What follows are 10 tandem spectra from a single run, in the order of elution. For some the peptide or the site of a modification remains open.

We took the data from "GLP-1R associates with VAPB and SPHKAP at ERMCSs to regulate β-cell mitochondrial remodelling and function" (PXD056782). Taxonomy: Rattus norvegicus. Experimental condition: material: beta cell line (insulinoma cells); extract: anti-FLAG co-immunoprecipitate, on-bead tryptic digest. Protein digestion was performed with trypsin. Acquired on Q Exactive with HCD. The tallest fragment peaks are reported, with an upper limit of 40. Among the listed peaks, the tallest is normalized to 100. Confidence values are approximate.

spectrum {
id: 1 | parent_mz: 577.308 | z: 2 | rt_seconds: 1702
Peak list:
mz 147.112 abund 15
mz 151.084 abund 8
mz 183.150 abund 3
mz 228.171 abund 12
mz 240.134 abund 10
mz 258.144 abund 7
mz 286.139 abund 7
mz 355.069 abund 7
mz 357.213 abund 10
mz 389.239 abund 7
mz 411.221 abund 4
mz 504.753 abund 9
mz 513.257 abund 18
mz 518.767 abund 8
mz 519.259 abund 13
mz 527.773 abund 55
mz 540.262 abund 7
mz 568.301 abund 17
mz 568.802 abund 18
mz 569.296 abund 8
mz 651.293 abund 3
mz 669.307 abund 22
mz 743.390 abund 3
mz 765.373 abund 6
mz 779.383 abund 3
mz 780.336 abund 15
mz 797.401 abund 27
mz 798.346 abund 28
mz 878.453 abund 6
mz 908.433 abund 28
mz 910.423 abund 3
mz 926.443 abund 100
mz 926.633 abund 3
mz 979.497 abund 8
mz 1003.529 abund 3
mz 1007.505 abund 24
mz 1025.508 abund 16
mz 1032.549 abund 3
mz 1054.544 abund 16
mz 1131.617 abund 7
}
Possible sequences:
- VKEKEELEK, carrying a sodium ion in place of a proton (+21.982 Da) at an undetermined site (0.90)
Peak identities: 147.112 = y1 +K, 411.221 = y3 +LE(+21.98), 540.262 = y4 +E, 669.307 = y5 +E, 797.401 = y6 +K, 926.443 = y7 +E, 1054.544 = y8 +K, 527.773 = y8^2, 228.171 = b2 +VK, 357.213 = b3 +E, 743.390 = b6 +KEE, 1007.505 = b8 +LE(+21.98), 651.293 = y5-H2O, 779.383 = y6-H2O, 908.433 = y7-H2O, 518.767 = y8-H2O^2, 519.259 = y8-NH3^2, 568.301 = precursor-H2O^2, 240.134 = internal KE-H2O, 258.144 = internal KE, 568.802 = precursor-H2O^2 iso1

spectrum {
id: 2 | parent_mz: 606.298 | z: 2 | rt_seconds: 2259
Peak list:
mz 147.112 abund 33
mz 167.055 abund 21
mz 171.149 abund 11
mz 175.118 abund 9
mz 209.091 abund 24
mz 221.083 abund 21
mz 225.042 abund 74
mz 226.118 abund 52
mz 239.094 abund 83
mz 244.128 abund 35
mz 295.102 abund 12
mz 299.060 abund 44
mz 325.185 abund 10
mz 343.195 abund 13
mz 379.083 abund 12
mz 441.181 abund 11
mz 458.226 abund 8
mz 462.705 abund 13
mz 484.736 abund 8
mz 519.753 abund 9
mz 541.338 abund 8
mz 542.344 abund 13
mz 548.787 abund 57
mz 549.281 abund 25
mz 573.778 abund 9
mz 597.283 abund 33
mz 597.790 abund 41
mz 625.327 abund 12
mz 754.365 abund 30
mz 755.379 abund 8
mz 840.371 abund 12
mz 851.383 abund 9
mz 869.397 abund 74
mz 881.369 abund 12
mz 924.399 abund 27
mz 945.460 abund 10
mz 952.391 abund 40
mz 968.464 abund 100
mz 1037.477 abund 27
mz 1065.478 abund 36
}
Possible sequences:
- DKVDETGNALK plus a sodium ion in place of a proton (+21.982 Da), site not determined (0.90)
Peak identities: 147.112 = y1 +K, 754.365 = y7, 869.397 = y8 +D, 968.464 = y9 +V, 484.736 = y9^2, 548.787 = y10^2 +K, 244.128 = b2 +DK, 343.195 = b3 +V, 458.226 = b4 +D, 881.369 = b8, 441.181 = b8^2, 952.391 = b9 +A, 1065.478 = b10 +L, 851.383 = y8-H2O, 226.118 = b2-H2O, 325.185 = b3-H2O, 924.399 = a9, 1037.477 = a10, 597.283 = precursor-H2O^2, 597.790 = precursor-NH3^2

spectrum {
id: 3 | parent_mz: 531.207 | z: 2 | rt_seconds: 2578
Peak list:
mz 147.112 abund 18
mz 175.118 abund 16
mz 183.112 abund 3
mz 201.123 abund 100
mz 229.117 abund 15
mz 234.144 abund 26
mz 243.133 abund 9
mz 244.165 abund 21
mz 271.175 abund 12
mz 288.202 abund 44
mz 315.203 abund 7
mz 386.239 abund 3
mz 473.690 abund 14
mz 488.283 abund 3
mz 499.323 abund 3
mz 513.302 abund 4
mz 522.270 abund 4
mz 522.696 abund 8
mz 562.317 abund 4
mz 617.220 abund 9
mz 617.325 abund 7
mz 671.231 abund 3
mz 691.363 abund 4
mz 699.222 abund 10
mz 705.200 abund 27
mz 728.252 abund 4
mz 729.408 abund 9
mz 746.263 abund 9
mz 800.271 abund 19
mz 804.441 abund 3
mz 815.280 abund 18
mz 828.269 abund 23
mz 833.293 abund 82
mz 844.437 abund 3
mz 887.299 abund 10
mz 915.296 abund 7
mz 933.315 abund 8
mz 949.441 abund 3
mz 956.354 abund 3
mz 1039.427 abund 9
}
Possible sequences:
- DLSECEESK + a sodium ion in place of a proton (+21.982 Da) (site open) (0.90)
Peak identities: 147.112 = y1 +K, 234.144 = y2 +S, 617.220 = y5 +CE(+21.98)E, 746.263 = y6 +E, 833.293 = y7 +S, 473.690 = y8^2 +L, 229.117 = b2 +DL, 699.222 = b6, 828.269 = b7 +E, 915.296 = b8 +S, 728.252 = y6-H2O, 815.280 = y7-H2O, 201.123 = a2, 671.231 = a6, 800.271 = a7, 887.299 = a8, 522.696 = precursor-NH3^2

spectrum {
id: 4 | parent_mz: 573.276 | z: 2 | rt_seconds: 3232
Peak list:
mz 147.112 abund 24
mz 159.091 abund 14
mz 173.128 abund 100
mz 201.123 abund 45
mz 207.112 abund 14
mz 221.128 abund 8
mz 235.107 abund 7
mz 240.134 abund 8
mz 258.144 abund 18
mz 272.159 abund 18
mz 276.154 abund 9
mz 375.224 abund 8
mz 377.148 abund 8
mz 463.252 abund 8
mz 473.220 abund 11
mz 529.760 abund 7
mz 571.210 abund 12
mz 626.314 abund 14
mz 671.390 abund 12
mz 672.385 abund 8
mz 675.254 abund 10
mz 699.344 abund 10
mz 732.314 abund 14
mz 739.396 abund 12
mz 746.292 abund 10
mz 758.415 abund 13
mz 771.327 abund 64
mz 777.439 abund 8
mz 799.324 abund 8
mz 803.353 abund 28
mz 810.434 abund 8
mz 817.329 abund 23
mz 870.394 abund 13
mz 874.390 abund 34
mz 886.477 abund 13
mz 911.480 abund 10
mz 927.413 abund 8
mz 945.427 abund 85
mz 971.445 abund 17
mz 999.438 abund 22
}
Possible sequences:
- SLAAAGYDVEK + a sodium ion in place of a proton (+21.982 Da) (site open) (0.90)
Peak identities: 147.112 = y1 +K, 276.154 = y2 +E, 375.224 = y3 +V, 732.314 = y6 +GYD(+21.98), 803.353 = y7 +A, 874.390 = y8 +A, 945.427 = y9 +A, 473.220 = y9^2, 529.760 = y10^2 +L, 201.123 = b2 +SL, 272.159 = b3 +A, 771.327 = b8, 870.394 = b9 +V, 999.438 = b10 +E, 258.144 = y2-H2O, 927.413 = y9-H2O, 173.128 = a2, 971.445 = a10

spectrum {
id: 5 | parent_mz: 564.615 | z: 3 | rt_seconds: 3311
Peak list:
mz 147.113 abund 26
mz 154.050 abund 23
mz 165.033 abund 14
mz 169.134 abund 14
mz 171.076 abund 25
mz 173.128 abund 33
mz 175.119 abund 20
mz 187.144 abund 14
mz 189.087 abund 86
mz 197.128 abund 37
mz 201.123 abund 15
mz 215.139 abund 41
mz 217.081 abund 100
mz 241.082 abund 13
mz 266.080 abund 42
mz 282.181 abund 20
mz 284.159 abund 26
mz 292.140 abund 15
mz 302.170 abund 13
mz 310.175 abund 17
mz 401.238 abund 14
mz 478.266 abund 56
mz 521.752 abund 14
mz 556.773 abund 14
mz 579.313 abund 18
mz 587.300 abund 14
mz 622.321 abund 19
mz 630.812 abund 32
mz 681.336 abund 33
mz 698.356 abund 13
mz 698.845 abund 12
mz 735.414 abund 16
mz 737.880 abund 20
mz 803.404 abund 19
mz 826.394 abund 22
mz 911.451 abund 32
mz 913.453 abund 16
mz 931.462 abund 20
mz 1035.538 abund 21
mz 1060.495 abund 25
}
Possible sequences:
- SELTSIEQSHTPAYK as its M+1 isotope (0.99)
PTMs: none; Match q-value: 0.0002
Peak identities: 147.113 = y1 +K, 310.175 = y2 +Y, 478.266 = y4 +PA, 579.313 = y5 +T, 803.404 = y7 +SH, 931.462 = y8 +Q, 1060.495 = y9 +E, 587.300 = y10^2 +I, 630.812 = y11^2 +S, 681.336 = y12^2 +T, 737.880 = y13^2 +L, 217.081 = b2 +SE, 698.356 = y6-H2O, 913.453 = y8-H2O, 521.752 = y9-H2O^2, 189.087 = a2, 302.170 = a3, 173.128 = internal SI-CO, 187.144 = internal LT-CO, 197.128 = internal LT-H2O, 201.123 = internal SI, 215.139 = internal LT

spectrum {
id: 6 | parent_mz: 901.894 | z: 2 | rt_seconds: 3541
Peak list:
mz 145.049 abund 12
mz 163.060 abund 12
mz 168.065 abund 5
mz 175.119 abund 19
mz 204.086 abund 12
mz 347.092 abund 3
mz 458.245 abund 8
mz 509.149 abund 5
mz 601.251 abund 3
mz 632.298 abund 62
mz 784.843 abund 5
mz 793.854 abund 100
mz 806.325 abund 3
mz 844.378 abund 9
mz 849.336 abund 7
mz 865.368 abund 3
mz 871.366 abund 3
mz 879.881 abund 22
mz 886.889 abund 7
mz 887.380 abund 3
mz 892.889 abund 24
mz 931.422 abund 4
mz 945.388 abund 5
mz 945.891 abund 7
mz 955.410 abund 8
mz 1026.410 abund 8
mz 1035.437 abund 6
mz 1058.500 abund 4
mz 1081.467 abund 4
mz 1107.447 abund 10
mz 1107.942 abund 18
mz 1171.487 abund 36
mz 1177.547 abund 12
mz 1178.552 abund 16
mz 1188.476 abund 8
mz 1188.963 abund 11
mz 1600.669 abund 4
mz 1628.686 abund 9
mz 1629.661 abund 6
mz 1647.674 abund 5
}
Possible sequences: no reliable match

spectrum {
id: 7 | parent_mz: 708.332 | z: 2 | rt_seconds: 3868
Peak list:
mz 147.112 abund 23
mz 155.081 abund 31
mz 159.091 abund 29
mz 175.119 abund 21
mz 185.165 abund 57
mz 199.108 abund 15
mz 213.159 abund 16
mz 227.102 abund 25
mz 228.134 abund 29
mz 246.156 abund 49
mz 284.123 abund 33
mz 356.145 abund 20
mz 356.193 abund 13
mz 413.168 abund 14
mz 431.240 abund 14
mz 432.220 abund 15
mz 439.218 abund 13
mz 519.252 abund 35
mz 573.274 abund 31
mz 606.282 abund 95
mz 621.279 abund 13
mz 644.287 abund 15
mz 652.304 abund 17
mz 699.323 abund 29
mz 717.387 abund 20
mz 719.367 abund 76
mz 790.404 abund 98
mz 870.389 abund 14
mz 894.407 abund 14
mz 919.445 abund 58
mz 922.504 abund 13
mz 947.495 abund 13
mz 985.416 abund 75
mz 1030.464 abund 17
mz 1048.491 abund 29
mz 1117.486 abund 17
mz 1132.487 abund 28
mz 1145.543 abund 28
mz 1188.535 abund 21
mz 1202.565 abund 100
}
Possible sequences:
- GAVASVTFDDFHK plus a sodium ion in place of a proton (+21.982 Da), site not determined (0.90)
Peak identities: 147.112 = y1 +K, 431.240 = y3 +FH, 1030.464 = y8, 1117.486 = y9 +S, 1188.535 = y10 +A, 228.134 = b3 +GAV, 870.389 = b9, 985.416 = b10 +D, 1132.487 = b11 +F, 699.323 = precursor-H2O^2

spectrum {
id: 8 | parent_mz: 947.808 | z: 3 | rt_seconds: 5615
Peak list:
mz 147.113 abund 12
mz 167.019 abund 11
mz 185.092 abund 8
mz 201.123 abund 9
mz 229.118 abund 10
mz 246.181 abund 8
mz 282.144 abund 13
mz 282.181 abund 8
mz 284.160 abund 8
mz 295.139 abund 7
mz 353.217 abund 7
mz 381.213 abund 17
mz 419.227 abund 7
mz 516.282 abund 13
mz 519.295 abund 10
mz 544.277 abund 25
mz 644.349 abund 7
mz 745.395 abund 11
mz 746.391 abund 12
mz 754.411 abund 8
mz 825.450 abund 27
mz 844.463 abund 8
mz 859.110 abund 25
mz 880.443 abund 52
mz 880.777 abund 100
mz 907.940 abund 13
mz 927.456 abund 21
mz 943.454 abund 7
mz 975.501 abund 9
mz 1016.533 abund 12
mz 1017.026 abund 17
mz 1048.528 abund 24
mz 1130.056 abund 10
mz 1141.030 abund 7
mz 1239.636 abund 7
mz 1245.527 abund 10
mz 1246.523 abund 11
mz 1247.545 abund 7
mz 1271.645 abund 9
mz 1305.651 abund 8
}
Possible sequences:
- TTTAPSVYPLVPGCSDTSGSSVTLGCLVK as its M+1 isotope (0.40)
Peak identities: 147.113 = y1 +K, 246.181 = y2 +V, 519.295 = y5 +GCL, 185.092 = b2-H2O

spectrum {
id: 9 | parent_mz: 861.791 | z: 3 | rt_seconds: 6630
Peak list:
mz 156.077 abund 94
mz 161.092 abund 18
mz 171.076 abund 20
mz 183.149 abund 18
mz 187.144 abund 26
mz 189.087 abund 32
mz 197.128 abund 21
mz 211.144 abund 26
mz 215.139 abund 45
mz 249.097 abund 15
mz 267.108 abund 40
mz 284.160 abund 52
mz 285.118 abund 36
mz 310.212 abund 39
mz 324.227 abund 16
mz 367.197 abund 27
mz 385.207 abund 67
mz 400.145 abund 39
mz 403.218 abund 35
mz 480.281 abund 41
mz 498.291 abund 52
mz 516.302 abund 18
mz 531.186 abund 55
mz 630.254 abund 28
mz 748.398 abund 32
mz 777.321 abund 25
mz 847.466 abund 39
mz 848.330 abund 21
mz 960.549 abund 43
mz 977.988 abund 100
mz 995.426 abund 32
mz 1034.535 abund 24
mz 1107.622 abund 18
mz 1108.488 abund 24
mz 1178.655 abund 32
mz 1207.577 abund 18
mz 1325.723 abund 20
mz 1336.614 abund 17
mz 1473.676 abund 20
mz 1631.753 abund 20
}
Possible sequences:
- STLTLIPLLGTHEVIFAFVMDEH (0.99)
PTMs: none; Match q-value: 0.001
Peak identities: 156.077 = y1 +H, 285.118 = y2 +E, 400.145 = y3 +D, 531.186 = y4 +M, 630.254 = y5 +V, 777.321 = y6 +F, 995.426 = y8 +FA, 1207.577 = y10 +VI, 1336.614 = y11 +E, 1473.676 = y12 +H, 1631.753 = y14 +GT, 977.988 = y17^2 +PLL, 1034.535 = y18^2 +I, 189.087 = b2 +ST, 403.218 = b4 +LT, 516.302 = b5 +L, 267.108 = y2-H2O, 171.076 = b2-H2O, 284.160 = b3-H2O, 385.207 = b4-H2O, 498.291 = b5-H2O, 161.092 = a2, 183.149 = internal IP-CO, 187.144 = internal TL-CO, 197.128 = internal TL-H2O, 211.144 = internal IP, 215.139 = internal TL, 324.227 = internal LIP

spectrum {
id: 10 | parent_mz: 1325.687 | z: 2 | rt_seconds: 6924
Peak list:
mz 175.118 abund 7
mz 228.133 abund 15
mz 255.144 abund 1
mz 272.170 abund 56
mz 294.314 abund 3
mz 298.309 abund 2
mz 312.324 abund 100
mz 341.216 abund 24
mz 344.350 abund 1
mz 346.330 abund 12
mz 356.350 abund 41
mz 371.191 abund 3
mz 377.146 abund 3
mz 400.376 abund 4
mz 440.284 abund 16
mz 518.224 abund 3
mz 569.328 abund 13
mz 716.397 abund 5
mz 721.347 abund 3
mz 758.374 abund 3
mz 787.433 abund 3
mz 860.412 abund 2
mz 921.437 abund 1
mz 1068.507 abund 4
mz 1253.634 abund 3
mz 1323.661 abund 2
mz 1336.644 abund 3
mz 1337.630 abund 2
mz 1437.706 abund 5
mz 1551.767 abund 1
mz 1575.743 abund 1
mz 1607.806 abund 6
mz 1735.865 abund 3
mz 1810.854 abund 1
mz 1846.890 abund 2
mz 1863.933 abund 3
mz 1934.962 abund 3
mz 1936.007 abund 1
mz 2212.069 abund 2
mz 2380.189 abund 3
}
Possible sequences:
- (+43.01)-AIIVEFAQQGLNAALFYENKDPR (0.90)
PTMs: carbamylation on the N-terminus; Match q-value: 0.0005
Peak identities: 175.118 = y1 +R, 272.170 = y2 +P, 758.374 = y6, 921.437 = y7 +Y, 1068.507 = y8 +F, 1323.661 = y11 +AAL, 1437.706 = y12 +N, 1607.806 = y14 +GL, 1735.865 = y15 +Q, 1863.933 = y16 +Q, 1934.962 = y17 +A, 228.133 = b2 +(+43.01)-AI, 341.216 = b3 +I, 440.284 = b4 +V, 569.328 = b5 +E, 716.397 = b6 +F, 787.433 = b7 +A, 255.144 = y2-NH3, 1846.890 = y16-NH3